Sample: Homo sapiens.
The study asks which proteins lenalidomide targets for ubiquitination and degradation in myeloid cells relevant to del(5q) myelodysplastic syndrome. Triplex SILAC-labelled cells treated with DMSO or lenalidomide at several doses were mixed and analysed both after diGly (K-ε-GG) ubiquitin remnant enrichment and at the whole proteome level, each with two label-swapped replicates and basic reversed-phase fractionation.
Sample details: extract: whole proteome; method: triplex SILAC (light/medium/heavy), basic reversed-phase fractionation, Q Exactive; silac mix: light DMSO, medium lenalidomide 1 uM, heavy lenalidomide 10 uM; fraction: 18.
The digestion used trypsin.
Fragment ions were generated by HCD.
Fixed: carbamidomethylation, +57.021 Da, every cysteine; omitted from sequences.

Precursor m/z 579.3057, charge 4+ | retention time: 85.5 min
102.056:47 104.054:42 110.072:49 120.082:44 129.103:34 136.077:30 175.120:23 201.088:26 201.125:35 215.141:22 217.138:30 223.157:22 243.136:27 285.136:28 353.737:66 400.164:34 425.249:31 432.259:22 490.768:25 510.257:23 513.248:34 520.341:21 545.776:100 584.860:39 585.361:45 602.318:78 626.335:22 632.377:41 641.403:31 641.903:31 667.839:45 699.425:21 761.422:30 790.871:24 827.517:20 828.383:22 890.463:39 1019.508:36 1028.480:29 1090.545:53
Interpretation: HIKELLDMMIAEEESLKER
Certainty: 99%
Molecular formula: C99H168N26O33S2; Error: +9.9 ppm; Intensity explained: 59%; Source protein: Protein regulator of cytokinesis 1 (PRC1, O43663); Protein positions: 46-64; Taxon: Homo sapiens
Annotated peaks: 102.056 (Imm-E); 104.054 (Imm-M); 110.072 (Imm-H); 175.120 (y1); 201.088 (internal AE); 201.125 (internal SL); 215.141 (internal EL-CO); 223.157 (a2); 243.136 (internal EL); 425.249 (b7^2); 432.259 (y3); 490.768 (b8^2); 510.257 (y8^2); 545.776 (y9^2); 602.318 (y10^2); 632.377 (y5); 667.839 (y11^2); 761.422 (y6); 790.871 (y13^2); 890.463 (y7); 1019.508 (y8); 1090.545 (y9)